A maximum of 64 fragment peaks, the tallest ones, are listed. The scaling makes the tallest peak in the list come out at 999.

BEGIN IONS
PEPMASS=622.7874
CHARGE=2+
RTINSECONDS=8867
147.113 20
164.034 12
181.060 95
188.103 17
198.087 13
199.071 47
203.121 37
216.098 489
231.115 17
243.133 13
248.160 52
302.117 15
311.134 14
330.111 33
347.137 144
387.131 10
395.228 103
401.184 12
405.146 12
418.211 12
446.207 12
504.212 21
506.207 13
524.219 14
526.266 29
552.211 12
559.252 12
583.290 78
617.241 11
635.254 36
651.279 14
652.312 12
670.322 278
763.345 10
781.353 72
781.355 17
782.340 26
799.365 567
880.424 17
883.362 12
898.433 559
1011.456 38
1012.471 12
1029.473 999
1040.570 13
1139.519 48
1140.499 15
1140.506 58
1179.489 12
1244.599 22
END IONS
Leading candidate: SQMVESGMFTK
Chance of being right: 0.99
Next best: n/a
Modifications: none
Chemical formula: C52H85N13O18S2
Monoisotopic mass: 1243.5577 Da
Share of listed intensity explained: 89%
Cleavages seen: 9 of 10
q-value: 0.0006
Precursor neutral mass: 1243.560 Da
Specificity: one end was not made by the enzyme
Order not shown by the fragments: S1-Q2
Assignments: 147.11 y1 | 188.10 a2 | 198.09 b2-H2O | 199.07 b2-NH3 | 203.12 int(MV-CO) | 216.10 b2 | 231.12 int(MV) | 248.16 y2 | 330.11 b3-NH3 | 347.14 b3 | 395.23 y3 | 405.15 int(ESGM) | 418.21 a4 | 446.21 b4 | 526.27 y4 | 583.29 y5 | 652.31 y6-H2O | 670.32 y6 | 781.36 y7-H2O | 782.34 y7-NH3 | 799.37 y7 | 880.42 y8-H2O | 898.43 y8 | 1011.46 y9-H2O | 1029.47 y9 | 1139.52 y10-H2O | 1140.51 y10-NH3

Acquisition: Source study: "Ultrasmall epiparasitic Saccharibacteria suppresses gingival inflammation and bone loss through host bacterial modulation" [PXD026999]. Sample: Schaalia odontolytica. Experimental condition: material: cell wall; medium: brain heart infusion (BHI) broth; time: 24 h growth; extract: mutanolysin-released cell wall proteins. Peptides were generated by digestion with trypsin. Spectrometer: Orbitrap Fusion.